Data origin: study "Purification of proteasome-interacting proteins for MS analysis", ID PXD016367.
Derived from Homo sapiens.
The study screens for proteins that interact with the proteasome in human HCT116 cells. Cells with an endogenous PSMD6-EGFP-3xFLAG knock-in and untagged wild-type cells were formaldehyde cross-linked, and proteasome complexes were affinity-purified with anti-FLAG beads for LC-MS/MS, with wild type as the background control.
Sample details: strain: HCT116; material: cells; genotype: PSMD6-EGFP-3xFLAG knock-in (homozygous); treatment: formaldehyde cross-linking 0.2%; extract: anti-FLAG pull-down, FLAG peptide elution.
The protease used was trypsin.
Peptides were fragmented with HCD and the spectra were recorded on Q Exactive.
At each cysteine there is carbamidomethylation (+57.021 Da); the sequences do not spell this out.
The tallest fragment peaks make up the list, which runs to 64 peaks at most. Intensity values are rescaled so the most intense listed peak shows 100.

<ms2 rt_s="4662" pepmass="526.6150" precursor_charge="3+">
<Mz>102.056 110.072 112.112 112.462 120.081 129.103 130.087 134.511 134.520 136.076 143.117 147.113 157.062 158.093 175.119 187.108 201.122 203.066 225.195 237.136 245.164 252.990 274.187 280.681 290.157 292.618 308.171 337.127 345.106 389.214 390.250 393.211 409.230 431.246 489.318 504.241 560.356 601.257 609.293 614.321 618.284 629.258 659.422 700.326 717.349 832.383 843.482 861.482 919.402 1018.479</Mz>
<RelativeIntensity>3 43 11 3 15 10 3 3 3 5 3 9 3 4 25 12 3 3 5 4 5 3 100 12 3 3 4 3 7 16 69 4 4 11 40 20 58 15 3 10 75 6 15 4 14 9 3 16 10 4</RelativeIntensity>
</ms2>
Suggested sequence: [Delta:H(2)C(2)]-LLHVAVSDVNDDVR
Posterior probability: 90%
Modifications: an acetaldehyde adduct on the N-terminus
Intensity explained: 84%
Backbone bonds with an ion: 11 of 13
Organism: Homo sapiens
Measured neutral mass: 1576.823 Da
Assigned peaks:
110.072: immonium H
112.112: a1
158.093: y1-NH3
175.119: y1
187.108: internal-VS
203.066: internal-SD
225.195: a2
237.136: internal-HV
245.164: b4++
274.187: y2
280.681: b5++
308.171: internal-HVA
345.106: internal-NDD
389.214: y3
390.250: b3
431.246: b8++
489.318: b4
504.241: y4
560.356: b5
601.257: y5-NH3
618.284: y5
659.422: b6
700.326: y6-NH3
717.349: y6
832.383: y7
861.482: b8
1018.479: y9